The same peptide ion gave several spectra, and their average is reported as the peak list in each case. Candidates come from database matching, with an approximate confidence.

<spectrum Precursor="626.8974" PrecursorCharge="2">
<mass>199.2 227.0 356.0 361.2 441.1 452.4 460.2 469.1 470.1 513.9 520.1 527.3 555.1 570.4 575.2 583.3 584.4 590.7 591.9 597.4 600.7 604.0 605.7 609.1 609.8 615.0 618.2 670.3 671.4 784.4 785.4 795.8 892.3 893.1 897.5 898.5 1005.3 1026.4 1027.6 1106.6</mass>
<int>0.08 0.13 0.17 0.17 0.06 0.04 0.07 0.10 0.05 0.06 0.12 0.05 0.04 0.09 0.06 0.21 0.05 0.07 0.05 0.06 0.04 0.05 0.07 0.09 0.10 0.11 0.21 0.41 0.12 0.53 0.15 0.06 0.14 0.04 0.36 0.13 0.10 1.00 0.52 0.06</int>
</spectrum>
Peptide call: LIEINPLVITK (confidence 99%)
Modified residues: none; Calculated monoisotopic mass: 1251.7802 Da; Bonds covered: 9 of 10; Organism: Escherichia coli; Order not shown by the fragments: P6-L7
Fragment assignments: a2+ at 199.2, b2+ at 227.0, b3+ at 356.0, y3+ at 361.2, a4+ at 441.1, y4+ at 460.2, b4+ at 469.1, y9++ at 513.9, y10++ at 570.4, b5+ at 583.3, b5+ 13C at 584.4, y6+ at 670.3, y6+ 13C at 671.4, y7+ at 784.4, y7+ 13C at 785.4, b8+ at 892.3, y8+ at 897.5, y8+ 13C at 898.5, b9+ at 1005.3, y9+ at 1026.4, y9+ 13C at 1027.6, b10+ at 1106.6

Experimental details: Material from Escherichia coli was analysed. Fragmentation was carried out by CID. Fragment tolerance: 0.5 m/z.